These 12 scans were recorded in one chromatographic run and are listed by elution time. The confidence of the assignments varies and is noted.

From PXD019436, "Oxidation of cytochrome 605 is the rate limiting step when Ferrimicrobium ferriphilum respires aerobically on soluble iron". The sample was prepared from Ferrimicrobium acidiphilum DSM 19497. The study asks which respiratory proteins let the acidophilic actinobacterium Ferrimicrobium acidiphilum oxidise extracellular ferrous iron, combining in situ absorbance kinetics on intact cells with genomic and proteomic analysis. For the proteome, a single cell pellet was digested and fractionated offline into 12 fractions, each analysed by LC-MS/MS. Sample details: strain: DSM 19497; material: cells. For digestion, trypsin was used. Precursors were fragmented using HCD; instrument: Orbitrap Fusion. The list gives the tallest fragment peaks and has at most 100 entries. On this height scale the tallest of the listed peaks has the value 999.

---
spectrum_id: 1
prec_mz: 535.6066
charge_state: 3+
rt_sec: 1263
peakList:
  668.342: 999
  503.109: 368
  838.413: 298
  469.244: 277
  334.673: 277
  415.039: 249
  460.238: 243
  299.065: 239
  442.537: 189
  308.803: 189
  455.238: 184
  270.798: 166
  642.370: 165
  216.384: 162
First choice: SVEHEQKVPGGFYK (60%); else none of these (40%)
Observed mass: 1603.798 Da
Peak assignments: 668.342 y6, 838.413 b7, 469.244 b8²⁺, 334.673 y6²⁺, 460.238 b8-H2O²⁺

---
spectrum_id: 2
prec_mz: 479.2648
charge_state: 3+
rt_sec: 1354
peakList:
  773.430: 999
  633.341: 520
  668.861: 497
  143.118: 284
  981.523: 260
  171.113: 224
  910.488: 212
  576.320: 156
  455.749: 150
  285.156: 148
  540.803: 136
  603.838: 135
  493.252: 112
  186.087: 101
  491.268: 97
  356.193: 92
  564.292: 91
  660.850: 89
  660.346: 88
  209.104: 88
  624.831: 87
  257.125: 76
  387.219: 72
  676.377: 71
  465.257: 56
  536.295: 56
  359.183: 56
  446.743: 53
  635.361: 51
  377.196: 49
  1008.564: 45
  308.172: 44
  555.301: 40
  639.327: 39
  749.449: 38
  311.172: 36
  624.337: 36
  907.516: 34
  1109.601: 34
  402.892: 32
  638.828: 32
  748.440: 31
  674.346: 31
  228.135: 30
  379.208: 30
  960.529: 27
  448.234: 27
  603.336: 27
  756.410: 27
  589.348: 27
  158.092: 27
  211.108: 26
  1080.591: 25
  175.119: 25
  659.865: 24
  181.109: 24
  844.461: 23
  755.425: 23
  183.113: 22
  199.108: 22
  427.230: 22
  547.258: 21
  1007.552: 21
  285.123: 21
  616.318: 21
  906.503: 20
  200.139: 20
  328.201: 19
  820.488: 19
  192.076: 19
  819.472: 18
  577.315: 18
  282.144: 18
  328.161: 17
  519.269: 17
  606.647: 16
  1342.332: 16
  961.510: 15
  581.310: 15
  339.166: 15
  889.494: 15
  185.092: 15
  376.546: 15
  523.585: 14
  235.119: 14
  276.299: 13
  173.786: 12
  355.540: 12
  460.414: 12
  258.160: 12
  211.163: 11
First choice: VANAVAHPSIVW(+15.99)R (90%)
Calculated mass: 1434.7732 Da; Share of listed intensity explained: 76%; Cleavages seen: 12 of 12; Protein: D-alanyl-D-alanine carboxypeptidase (FEAC_08450, A0A0D8FWD0); Observed mass: 1434.773 Da
Peak assignments: 773.430 y6, 633.341 y11²⁺, 668.861 y12²⁺, 143.118 a2, 981.523 y8, 171.113 b2, 910.488 y7, 576.320 y10²⁺, 455.749 y7²⁺, 285.156 b3, 540.803 y9²⁺, 186.087 internal-AN, 491.268 y8²⁺, 356.193 b4, 660.850 y12-NH3²⁺ 13C, 660.346 y12-NH3²⁺, 209.104 internal-AH, 624.831 y11-NH3²⁺, 257.125 internal-ANA, 387.219 y6²⁺, 676.377 y5, 359.183 y2-H2O, 446.743 y7-H2O²⁺, 377.196 y2, 308.172 internal-VAH, 624.337 y11-H2O²⁺, 379.208 internal-AVAH, 960.529 b10, 756.410 y6-NH3, 589.348 y4, 158.092 y1-NH3, 1080.591 y9, 175.119 y1, 181.109 internal-AH-CO, 755.425 y6-H2O, 328.201 a4, 339.166 b4-NH3, 185.092 internal-PS, 235.119 internal-HP

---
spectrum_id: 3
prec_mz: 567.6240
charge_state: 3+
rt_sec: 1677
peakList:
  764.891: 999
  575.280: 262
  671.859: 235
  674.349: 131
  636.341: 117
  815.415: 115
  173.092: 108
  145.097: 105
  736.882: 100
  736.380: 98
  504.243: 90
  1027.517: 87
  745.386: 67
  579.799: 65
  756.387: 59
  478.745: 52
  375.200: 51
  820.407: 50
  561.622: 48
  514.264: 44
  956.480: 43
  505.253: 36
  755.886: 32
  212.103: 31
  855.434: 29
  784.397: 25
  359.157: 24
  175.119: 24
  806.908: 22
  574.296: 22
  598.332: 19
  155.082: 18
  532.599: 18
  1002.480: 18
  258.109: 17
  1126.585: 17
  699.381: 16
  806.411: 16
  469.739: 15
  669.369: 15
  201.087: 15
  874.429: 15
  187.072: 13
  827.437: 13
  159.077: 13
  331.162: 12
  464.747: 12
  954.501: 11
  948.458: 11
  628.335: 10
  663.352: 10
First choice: ATGEALRQEAVAEAQ(+0.98)R (98%)
Calculated mass: 1699.8489 Da; Share of listed intensity explained: 94%; Cleavages seen: 14 of 15; Protein: ATP synthase subunit b (atpF, A0A0D8FWR0); Observed mass: 1699.850 Da
Peak assignments: 764.891 y14²⁺, 575.280 y5, 671.859 y12²⁺, 674.349 y6, 636.341 y11²⁺, 815.415 y15²⁺, 173.092 b2, 145.097 a2, 736.882 y13²⁺ 13C, 736.380 y13²⁺, 504.243 y4, 1027.517 b10, 745.386 y7, 579.799 y10²⁺, 756.387 y14-H2O²⁺ 13C, 478.745 b9²⁺, 375.200 y3, 561.622 parent-H2O³⁺, 514.264 b10²⁺, 956.480 b9, 505.253 b10-H2O²⁺, 755.886 y14-H2O²⁺, 212.103 b3-H2O, 359.157 b4, 175.119 y1, 806.908 y15-NH3²⁺, 155.082 b2-H2O, 1002.480 y9, 258.109 internal-QE, 1126.585 b11, 699.381 b7, 806.411 y15-H2O²⁺, 469.739 b9-H2O²⁺, 201.087 internal-EA, 874.429 y8, 187.072 internal-GE, 827.437 b8, 159.077 internal-TG, 331.162 a4, 663.352 y12-NH3²⁺

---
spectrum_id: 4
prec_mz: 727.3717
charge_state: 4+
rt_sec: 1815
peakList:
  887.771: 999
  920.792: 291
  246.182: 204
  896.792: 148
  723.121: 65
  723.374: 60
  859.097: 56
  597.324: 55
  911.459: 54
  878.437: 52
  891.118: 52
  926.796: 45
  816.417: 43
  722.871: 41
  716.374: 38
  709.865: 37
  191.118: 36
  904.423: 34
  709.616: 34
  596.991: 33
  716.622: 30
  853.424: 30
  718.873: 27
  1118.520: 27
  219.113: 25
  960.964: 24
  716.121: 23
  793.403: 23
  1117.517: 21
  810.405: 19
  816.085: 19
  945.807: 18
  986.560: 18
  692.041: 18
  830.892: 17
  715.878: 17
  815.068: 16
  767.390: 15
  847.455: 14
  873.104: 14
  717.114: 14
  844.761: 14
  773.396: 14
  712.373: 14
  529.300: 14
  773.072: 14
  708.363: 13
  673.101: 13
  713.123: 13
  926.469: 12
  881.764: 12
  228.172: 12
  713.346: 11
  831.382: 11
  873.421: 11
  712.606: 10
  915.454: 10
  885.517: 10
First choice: AFLEENQ(+0.98)REQREEFLTSIRPGEVK (35%); else AFLEEN(+0.98)QREQREEFLTSIRPGEVK (30%); else AFLEENQREQ(+0.98)REEFLTSIRPGEVK (25%)
Protein: 30S ribosomal protein S1 (rpsA, A0A0D8FSJ1); Observed mass: 2905.458 Da
Peak assignments (best match): 887.771 b22³⁺, 920.792 b23³⁺, 246.182 y2, 896.792 y22³⁺, 723.121 parent-NH3⁴⁺, 723.374 parent-NH3⁴⁺ 13C, 859.097 y21³⁺, 597.324 y15³⁺ 13C, 816.417 y20³⁺ 13C, 722.871 parent-H2O⁴⁺, 709.865 y23⁴⁺ 13C, 191.118 a2, 904.423 b14²⁺, 709.616 y23⁴⁺, 596.991 y15³⁺, 1118.520 b9, 219.113 b2, 960.964 b15²⁺, 793.403 b19³⁺, 816.085 y20³⁺, 945.807 y23³⁺, 986.560 y9, 692.041 y17³⁺, 830.892 b13²⁺, 844.761 b21³⁺, 529.300 y5, 773.072 y19³⁺, 228.172 y2-H2O, 885.517 y8

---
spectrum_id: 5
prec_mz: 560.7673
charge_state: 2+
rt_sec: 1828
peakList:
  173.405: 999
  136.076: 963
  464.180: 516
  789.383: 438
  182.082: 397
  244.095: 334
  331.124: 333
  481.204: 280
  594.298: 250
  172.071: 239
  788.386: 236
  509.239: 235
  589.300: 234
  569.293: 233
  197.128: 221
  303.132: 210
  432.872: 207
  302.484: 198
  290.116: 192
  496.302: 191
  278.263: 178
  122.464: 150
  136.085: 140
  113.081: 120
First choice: AGDSPVIGAGNY (90%)
Calculated mass: 1119.5197 Da; Share of listed intensity explained: 53%; Cleavages seen: 5 of 11; Protein: N(4)-(Beta-N-acetylglucosaminyl)-L-asparaginase (FEAC_28500, A0A0D8FQ55); Observed mass: 1119.520 Da
Peak assignments: 136.076 immonium Y, 464.180 y5-NH3, 182.082 y1, 244.095 b3, 331.124 b4, 481.204 y5, 594.298 y6, 172.071 internal-GN, 509.239 b6-H2O, 197.128 internal-PV, 303.132 a4

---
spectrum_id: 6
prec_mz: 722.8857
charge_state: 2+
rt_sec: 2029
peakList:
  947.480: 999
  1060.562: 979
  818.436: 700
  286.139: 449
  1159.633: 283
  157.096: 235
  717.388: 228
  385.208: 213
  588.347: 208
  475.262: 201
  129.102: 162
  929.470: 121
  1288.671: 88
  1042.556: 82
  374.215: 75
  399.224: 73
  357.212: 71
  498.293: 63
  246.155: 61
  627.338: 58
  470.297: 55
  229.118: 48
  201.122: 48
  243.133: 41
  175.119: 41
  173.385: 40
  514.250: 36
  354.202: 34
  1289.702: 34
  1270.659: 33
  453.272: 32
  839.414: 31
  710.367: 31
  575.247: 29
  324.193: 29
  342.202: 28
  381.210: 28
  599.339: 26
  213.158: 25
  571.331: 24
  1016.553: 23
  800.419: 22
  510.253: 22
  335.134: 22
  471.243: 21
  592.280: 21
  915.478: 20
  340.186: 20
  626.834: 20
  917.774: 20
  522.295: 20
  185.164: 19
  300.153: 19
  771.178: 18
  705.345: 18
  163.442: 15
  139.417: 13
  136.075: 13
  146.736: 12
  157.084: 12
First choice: GVEVLETQ(+0.98)LTQAR (99%)
Calculated mass: 1443.7569 Da; Share of listed intensity explained: 90%; Cleavages seen: 11 of 12; Protein: Cell wall synthesis protein Wag31 (divIVA, A0A0D8FTM7); Observed mass: 1443.757 Da
Peak assignments: 947.480 y8, 1060.562 y9, 818.436 y7, 286.139 b3, 1159.633 y10, 157.096 b2, 717.388 y6, 385.208 b4, 588.347 y5, 475.262 y4, 129.102 a2, 929.470 y8-H2O, 1288.671 y11, 1042.556 y9-H2O, 374.215 y3, 357.212 a4, 498.293 b5, 246.155 y2, 627.338 b6, 470.297 a5, 229.118 internal-VE, 201.122 internal-VE-CO, 243.133 internal-LE, 175.119 y1, 1270.659 b12, 839.414 b8-H2O, 710.367 b7-H2O, 324.193 internal-EVL-H2O, 342.202 internal-EVL, 599.339 a6, 213.158 internal-VL, 800.419 y7-H2O, 471.243 internal-EVLE, 185.164 internal-VL-CO

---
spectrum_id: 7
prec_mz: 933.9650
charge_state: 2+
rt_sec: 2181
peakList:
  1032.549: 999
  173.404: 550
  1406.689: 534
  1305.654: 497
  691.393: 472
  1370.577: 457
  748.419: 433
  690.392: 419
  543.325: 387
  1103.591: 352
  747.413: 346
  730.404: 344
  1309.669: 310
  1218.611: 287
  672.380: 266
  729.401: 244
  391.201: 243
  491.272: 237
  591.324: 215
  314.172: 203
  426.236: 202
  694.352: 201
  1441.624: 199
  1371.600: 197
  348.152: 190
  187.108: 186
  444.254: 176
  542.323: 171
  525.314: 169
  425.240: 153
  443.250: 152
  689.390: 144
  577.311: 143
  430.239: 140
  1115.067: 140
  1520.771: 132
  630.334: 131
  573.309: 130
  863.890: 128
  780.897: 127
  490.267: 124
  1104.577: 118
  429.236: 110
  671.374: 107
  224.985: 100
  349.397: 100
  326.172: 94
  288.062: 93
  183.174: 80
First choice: EFALTSDAPQLYEGVAR (90%)
Calculated mass: 1865.9159 Da; Share of listed intensity explained: 26%; Cleavages seen: 7 of 16; Protein: Carbon monoxide dehydrogenase large chain (cutL4, A0A0D8FQ56); Observed mass: 1865.915 Da
Peak assignments: 1032.549 y9, 1406.689 y13, 1305.654 y12, 1103.591 y10, 1218.611 y11, 694.352 y6, 348.152 b3

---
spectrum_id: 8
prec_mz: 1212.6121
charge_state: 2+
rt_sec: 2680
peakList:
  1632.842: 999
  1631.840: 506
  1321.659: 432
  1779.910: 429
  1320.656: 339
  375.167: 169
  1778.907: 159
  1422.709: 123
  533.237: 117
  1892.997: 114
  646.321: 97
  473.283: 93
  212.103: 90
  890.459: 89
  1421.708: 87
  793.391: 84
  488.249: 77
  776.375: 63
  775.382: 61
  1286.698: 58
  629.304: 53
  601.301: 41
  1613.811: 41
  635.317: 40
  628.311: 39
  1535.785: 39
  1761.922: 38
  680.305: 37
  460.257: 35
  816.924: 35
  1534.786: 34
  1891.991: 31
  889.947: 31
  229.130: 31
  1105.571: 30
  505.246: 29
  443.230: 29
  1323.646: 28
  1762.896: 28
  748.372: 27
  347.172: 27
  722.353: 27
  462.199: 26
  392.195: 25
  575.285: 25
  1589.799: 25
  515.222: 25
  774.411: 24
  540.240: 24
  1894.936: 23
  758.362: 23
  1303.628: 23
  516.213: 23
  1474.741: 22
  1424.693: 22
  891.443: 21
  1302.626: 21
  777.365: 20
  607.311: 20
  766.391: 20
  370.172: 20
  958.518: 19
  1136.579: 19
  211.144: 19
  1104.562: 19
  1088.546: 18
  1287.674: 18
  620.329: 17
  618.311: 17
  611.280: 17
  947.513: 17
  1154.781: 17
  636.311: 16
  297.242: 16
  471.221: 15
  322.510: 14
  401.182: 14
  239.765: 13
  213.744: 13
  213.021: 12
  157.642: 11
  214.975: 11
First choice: ASPNYIFPLTPSTNFSVDNLAR (90%)
Calculated mass: 2423.2121 Da; Share of listed intensity explained: 48%; Cleavages seen: 10 of 21; Protein: Periplasmic oligopeptide-binding protein (oppA, A0A0D8FXN5); Observed mass: 2423.210 Da
Peak assignments: 1631.840 y15, 1321.659 y12 13C, 1320.656 y12, 375.167 internal-PNY, 1778.907 y16, 1422.709 y13 13C, 533.237 b5, 646.321 b6, 473.283 y4, 1421.708 y13, 793.391 b7, 488.249 internal-PNYI, 775.382 b7-H2O, 635.317 internal-PNYIF, 628.311 b6-H2O, 1535.785 y14 13C, 1534.786 y14, 1891.991 y17, 229.130 y2-NH3, 462.199 internal-SPNY, 515.222 b5-H2O, 774.411 y7, 1303.628 y12-NH3, 516.213 b5-NH3, 370.172 b4, 1136.579 y10

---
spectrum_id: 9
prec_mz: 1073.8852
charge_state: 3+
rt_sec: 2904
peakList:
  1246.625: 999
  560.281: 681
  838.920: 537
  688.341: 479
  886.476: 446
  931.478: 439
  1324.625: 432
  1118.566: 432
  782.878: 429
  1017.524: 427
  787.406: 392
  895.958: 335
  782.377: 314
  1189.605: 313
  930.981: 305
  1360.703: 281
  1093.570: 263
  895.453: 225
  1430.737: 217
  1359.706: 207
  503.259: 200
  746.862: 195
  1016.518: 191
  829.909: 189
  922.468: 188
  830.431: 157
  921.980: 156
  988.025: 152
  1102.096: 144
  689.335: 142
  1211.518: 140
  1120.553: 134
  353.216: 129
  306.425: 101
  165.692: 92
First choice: TIGGSTAHGDGAADLPAALLALGATMVVQGPSGSR (90%)
Calculated mass: 3218.6354 Da; Share of listed intensity explained: 80%; Cleavages seen: 16 of 34; Protein: Carbon monoxide dehydrogenase medium chain (cutM1, A0A0D8FX23); Observed mass: 3218.634 Da
Peak assignments: 1246.625 y13, 560.281 y6, 838.920 b19²⁺, 688.341 y7, 886.476 y9, 931.478 b21²⁺ 13C, 1324.625 b15, 1118.566 y11, 1017.524 y10, 787.406 y8, 895.958 b20²⁺ 13C, 782.377 b9, 1189.605 y12, 930.981 b21²⁺, 1360.703 y14 13C, 895.453 b20²⁺, 1430.737 y15, 1359.706 y14, 503.259 y5, 746.862 b17²⁺, 829.909 b19-H2O²⁺, 921.980 b21-H2O²⁺, 1211.518 b14

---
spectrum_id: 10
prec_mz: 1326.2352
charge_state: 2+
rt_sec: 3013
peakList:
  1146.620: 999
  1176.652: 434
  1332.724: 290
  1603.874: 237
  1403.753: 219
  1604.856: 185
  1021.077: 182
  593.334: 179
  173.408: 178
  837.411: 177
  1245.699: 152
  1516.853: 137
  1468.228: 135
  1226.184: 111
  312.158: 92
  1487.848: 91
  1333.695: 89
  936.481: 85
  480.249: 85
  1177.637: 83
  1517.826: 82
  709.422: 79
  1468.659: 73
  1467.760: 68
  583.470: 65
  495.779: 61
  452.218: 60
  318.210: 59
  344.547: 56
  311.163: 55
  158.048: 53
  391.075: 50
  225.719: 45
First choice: LSVPDVPLNLSLASVPIVSQAVW(+31.99)SK (85%); else none of these (15%)
Calculated mass: 2650.4582 Da; Share of listed intensity explained: 70%; Cleavages seen: 12 of 24; Protein: Oligopeptide-binding protein AppA (appA2, A0A0D8FSY8); Observed mass: 2650.456 Da
Peak assignments: 1146.620 y10, 1176.652 y22²⁺, 1332.724 y12, 1603.874 y15, 1403.753 y13, 1021.077 y19²⁺, 593.334 b6-H2O, 837.411 y7, 1245.699 y11, 1516.853 y14, 1226.184 y23²⁺, 312.158 internal-VPD, 1487.848 b15-H2O, 936.481 y8, 452.218 y3

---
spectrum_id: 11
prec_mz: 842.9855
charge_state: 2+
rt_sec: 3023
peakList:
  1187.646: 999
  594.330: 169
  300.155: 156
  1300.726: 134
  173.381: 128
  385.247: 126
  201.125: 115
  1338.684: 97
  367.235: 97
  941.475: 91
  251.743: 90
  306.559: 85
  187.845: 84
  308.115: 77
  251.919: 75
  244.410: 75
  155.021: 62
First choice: TVLALPINDFLELAR (60%); else none of these (40%)
Observed mass: 1683.956 Da
Peak assignments: 1187.646 y10, 594.330 y10²⁺, 1300.726 y11, 385.247 b4, 201.125 b2, 367.235 b4-H2O

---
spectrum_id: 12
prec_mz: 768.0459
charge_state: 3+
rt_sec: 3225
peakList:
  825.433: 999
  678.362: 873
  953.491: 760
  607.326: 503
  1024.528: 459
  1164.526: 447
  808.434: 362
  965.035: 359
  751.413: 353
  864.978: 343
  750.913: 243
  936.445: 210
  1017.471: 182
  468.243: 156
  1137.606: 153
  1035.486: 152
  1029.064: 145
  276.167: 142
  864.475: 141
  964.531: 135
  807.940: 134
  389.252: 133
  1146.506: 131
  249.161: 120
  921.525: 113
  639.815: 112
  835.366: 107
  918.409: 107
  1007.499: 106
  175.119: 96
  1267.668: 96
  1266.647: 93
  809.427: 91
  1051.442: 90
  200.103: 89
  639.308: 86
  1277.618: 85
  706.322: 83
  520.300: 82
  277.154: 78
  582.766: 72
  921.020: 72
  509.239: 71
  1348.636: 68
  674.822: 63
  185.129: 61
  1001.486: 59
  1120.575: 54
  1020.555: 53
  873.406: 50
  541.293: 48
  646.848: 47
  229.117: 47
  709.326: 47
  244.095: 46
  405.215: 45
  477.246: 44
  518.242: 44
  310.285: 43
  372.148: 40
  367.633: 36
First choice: IYQDWETVELAQFASMITR at M+1 (99%)
Calculated mass: 2300.1147 Da; Share of listed intensity explained: 63%; Cleavages seen: 14 of 18; Protein: MarR family protein (FEAC_18720, A0A0D8FSY4); Observed mass: 2301.116 Da (M+1 peak)
Peak assignments: 825.433 y7, 678.362 y6, 953.491 y8, 607.326 y5, 1024.528 y9, 1164.526 b9, 1017.471 b8-H2O, 468.243 y8-H2O²⁺, 1137.606 y10, 1035.486 b8, 276.167 y2, 389.252 y3, 1146.506 b9-H2O, 249.161 a2, 835.366 b6, 918.409 b7-H2O, 1007.499 y9-NH3, 175.119 y1, 1266.647 y11, 200.103 internal-AQ, 1277.618 b10, 706.322 b5, 277.154 b2, 1348.636 b11, 185.129 internal-LA, 1120.575 y10-NH3, 229.117 internal-VE, 244.095 internal-QD, 405.215 b3, 477.246 y8²⁺